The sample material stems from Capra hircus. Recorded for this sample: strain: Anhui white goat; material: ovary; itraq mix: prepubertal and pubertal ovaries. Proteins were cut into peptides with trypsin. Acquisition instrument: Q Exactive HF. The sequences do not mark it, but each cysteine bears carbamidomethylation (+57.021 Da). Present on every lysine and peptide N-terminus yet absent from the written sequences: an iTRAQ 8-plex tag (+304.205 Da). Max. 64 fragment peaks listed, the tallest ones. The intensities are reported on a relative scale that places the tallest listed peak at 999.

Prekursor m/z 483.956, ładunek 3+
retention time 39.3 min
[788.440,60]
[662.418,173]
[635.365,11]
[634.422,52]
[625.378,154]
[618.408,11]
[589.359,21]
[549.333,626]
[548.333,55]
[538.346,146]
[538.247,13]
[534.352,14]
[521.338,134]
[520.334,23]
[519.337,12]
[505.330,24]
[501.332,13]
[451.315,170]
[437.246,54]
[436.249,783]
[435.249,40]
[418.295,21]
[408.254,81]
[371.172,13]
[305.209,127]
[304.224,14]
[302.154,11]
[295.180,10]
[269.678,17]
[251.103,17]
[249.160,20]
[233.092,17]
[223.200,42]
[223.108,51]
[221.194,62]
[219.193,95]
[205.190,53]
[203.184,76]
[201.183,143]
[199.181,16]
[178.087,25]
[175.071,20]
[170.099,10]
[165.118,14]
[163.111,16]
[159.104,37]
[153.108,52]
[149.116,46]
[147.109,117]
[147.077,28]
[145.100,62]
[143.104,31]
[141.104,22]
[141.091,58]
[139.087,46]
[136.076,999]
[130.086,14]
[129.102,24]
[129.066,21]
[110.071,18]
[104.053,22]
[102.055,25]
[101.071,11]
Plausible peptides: {"MLIYSSK": "probable"}
Chemical formula: C52[13C]14H112N14[15N]2O17S
Calculated mass: 1448.8522 Da
Matched intensity: 71%
Precursor neutral mass: 1448.846 Da
Stretches of unproven order: none
Peaks accounted for: M immonium = 104.053; Y immonium = 136.076; internal-SS-CO = 147.077; internal-SS = 175.071; internal-YS-CO = 223.108; internal-YS-H2O = 233.092; internal-YS = 251.103; y2^2+ = 269.678; intact tag = 305.209; a1 = 408.254; b1 = 436.249; y1 = 451.315; y2-H2O = 520.334; a2 = 521.338; y2 = 538.346; b2 = 549.333; y3 = 625.378; a3 = 634.422; b3 = 662.418; y4 = 788.440